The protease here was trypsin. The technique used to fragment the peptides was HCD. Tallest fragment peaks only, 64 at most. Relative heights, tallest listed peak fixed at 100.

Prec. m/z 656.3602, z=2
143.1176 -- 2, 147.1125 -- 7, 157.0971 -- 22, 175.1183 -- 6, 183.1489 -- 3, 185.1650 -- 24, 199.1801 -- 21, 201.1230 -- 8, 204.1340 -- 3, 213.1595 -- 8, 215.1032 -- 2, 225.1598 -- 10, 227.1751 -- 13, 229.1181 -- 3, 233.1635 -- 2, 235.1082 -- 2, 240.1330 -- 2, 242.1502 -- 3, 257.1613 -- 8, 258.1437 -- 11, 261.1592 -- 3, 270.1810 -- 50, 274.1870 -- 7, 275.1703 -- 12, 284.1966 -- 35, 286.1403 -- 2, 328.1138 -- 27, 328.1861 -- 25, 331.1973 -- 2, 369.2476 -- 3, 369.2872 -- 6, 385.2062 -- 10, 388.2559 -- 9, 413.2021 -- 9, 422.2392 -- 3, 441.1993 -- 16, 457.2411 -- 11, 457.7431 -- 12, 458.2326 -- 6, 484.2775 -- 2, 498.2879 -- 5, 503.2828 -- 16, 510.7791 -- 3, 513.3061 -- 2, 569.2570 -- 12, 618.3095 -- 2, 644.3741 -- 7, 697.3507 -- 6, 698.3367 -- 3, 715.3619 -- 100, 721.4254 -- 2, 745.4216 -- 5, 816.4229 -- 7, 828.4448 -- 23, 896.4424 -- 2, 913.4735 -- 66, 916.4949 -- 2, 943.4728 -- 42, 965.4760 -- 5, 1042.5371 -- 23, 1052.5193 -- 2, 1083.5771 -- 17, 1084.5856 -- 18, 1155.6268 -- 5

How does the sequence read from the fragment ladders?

Precursor m/z 656.3602, charge 2+, neutral mass 1310.706 Da.

Reading from the C-terminal end, the y series starts at water plus a proton (19.018):
y1 147.1125: +128.0947 = K
y2 275.1703: +128.0578 = Q
y3 388.2559: +113.0856 = L/I
y4 503.2828: +115.0269 = D
y5 618.3095: +115.0267 = D
y6 715.3619: +97.0524 = P
y7 828.4448: +113.0829 = L/I
y8 943.4728: +115.0280 = D
y9 1042.5371: +99.0643 = V
y10 1155.6268: +113.0897 = L/I
Between the last y ion and the whole peptide (MH+): 156.09 = maybe R, or G + V; order not shown

b ladder from the N-terminus, baseline proton = 1.007:
b? 157.0971: +156.0898 = maybe R, or G + V; order not shown
b? 270.1810: +113.0839 = L/I
b? 369.2476: +99.0666 = V
b? 484.2775: +115.0299 = D

Partial sequence: (156.0898 Da)LVDLPDDLQK. Leu and Ile weigh the same, so both are written L.

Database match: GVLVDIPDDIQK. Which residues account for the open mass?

Gap 156.0898 -> GV (156.090)
The whole peptide comes to 1310.708 Da, against 1310.706 measured.

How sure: secure
Peak labels:
| m/z | ion |
|---|---|
| 147.1125 | y1 |
| 157.0971 | b2 |
| 185.1650 | internal-VL-CO |
| 201.1230 | internal-DI-CO |
| 213.1595 | internal-VL |
| 215.1032 | internal-VD |
| 229.1181 | internal-DI |
| 242.1502 | internal-IQ |
| 257.1613 | y2-H2O |
| 258.1437 | y2-NH3 |
| 270.1810 | b3 |
| 275.1703 | y2 |
| 328.1138 | internal-PDD |
| 328.1861 | internal-LVD |
| 369.2476 | b4 |
| 388.2559 | y3 |
| 441.1993 | internal-DIPD |
| 484.2775 | b5 |
| 503.2828 | y4 |
| 569.2570 | internal-PDDIQ |
| 618.3095 | y5 |
| 697.3507 | y6-H2O |
| 698.3367 | y6-NH3 |
| 715.3619 | y6 |
| 828.4448 | y7 |
| 943.4728 | y8 |
| 1042.5371 | y9 |
| 1155.6268 | y10 |
Looks chimeric with: LIGLPGDQIEVR, 2+, precursor 655.38. Ions: y1 175.1183, b2 227.1751, y2 274.1870, b3 284.1966, y5 644.3741, y7 816.4229, y8 913.4735, y10 1083.5771